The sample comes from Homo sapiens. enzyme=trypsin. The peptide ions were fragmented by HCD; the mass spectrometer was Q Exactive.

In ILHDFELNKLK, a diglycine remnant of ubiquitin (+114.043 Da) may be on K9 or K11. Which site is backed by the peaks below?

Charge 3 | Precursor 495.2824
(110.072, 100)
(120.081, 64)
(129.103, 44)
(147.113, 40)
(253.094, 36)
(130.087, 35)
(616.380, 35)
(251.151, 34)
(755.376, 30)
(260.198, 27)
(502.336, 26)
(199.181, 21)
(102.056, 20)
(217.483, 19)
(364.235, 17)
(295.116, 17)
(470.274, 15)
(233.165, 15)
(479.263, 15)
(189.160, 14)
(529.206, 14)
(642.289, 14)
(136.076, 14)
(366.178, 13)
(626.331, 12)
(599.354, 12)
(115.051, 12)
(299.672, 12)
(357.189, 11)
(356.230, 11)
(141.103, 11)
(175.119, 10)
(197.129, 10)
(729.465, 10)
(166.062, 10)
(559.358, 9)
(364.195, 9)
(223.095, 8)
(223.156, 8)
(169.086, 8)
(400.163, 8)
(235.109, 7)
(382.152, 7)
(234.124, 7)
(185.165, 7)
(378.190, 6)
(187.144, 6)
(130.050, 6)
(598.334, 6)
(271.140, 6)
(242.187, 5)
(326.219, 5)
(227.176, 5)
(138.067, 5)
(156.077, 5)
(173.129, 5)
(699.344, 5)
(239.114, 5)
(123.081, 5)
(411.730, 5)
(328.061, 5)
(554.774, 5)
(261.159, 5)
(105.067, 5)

ILHDFELNK[GG]LK, with K9 as the site. Modification at K9 explains y1 at 147.113 and y2 at 260.198; modification at K11 does not.

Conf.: secure, 99%
Assigned peaks:
immonium E: 102.056
immonium H: 110.072
immonium F: 120.081
y1-H2O: 129.103
y1-NH3: 130.087
y1: 147.113
a2: 199.181
int. LH-CO: 223.156
b2: 227.176
y2-H2O: 242.187
int. LH: 251.151
int. HD: 253.094
y2: 260.198
int. K[GG]L: 356.230
int. NK[GG]: 357.189
b3: 364.235
int. LHD: 366.178
b6^2+: 378.190
int. HDF: 400.163
int. LNK[GG]: 470.274
b4: 479.263
y3: 502.336
int. HDFE: 529.206
a5: 598.334
y4-NH3: 599.354
y4: 616.380
b5: 626.331
y5: 729.465
b6: 755.376